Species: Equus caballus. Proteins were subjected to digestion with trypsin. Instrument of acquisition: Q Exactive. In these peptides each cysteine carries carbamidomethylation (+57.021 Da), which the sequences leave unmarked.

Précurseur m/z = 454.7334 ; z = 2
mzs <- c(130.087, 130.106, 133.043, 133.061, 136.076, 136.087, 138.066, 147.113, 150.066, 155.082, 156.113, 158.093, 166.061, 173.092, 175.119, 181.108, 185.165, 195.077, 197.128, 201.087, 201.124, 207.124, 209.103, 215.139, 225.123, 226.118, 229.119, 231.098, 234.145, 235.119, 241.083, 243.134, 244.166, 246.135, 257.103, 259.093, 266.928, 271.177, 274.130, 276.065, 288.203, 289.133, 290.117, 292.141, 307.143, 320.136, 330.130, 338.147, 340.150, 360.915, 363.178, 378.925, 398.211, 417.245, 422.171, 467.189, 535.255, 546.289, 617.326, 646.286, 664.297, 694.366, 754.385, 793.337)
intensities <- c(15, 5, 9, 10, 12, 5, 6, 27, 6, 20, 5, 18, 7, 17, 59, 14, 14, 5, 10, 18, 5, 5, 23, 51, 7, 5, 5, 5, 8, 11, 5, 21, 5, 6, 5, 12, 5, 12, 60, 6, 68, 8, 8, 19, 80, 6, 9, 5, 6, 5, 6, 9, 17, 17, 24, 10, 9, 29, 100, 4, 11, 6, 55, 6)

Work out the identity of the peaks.
y_1+ 175.12
y_2+ 288.20
y_3+ 417.25
y_4+ 546.29
y_5+ 617.33
y_6+ 754.39
b_2+ 155.08
b_3+ 292.14
b_4+ 363.18
y_1-NH3+ 158.09
y_2-NH3+ 271.18
b_3-H2O+ 274.13
int. AE-CO 173.09
int. HA-CO 181.11
int. AE 201.09
int. PH-CO 207.12
int. HA 209.10
int. EL-CO 215.14
int. EL-H2O 225.12
int. EE-CO 231.10
int. PH 235.12
int. EE-H2O 241.08
int. EL 243.13
int. EE 259.09
int. HAE-H2O 320.14
int. AEE 330.13
int. HAE 338.15
int. HAEE 467.19

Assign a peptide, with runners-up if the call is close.
GPHAEELR
Estimated confidence: 0.99

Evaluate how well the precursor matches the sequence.
Calculated m/z 454.7329 implies an error of +1.2 ppm.

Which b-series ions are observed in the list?
b2, b3 and b4.